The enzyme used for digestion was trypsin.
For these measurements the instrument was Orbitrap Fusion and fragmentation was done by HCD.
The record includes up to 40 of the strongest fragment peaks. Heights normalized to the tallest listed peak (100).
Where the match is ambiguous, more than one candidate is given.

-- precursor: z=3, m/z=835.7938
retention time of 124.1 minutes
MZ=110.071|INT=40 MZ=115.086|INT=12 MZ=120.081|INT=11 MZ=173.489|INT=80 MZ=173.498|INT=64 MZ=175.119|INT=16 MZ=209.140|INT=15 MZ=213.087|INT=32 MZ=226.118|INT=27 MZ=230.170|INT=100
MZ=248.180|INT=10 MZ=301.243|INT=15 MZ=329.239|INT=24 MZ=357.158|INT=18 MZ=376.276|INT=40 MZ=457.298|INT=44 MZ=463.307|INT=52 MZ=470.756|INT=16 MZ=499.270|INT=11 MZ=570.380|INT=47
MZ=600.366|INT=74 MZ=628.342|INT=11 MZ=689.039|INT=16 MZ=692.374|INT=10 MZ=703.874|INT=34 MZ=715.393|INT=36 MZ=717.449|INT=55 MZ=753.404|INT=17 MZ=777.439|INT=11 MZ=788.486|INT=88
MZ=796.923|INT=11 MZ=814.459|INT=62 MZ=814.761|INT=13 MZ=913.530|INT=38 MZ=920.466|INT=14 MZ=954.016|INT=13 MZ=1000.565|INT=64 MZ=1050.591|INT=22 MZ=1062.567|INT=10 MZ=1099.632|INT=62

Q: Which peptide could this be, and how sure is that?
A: [+229.1629]-VQIFAPDVPQMHVVDHSK[+229.1629] (0.99)

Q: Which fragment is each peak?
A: 376.276 -> y_1; 463.307 -> y_2; 600.366 -> y_3; 715.393 -> y_4; 814.459 -> y_5; 913.530 -> y_6; 1050.591 -> y_7; 703.874 -> y_10++; 753.404 -> y_11++; 329.239 -> b_1; 457.298 -> b_2; 570.380 -> b_3; 717.449 -> b_4; 788.486 -> b_5; 1000.565 -> b_7; 1099.632 -> b_8; 796.923 -> b_12++; 301.243 -> a_1; 213.087 -> internal PD; 226.118 -> internal PQ; 357.158 -> internal PQM; 110.071 -> imm. H; 120.081 -> imm. F; 230.170 -> intact tag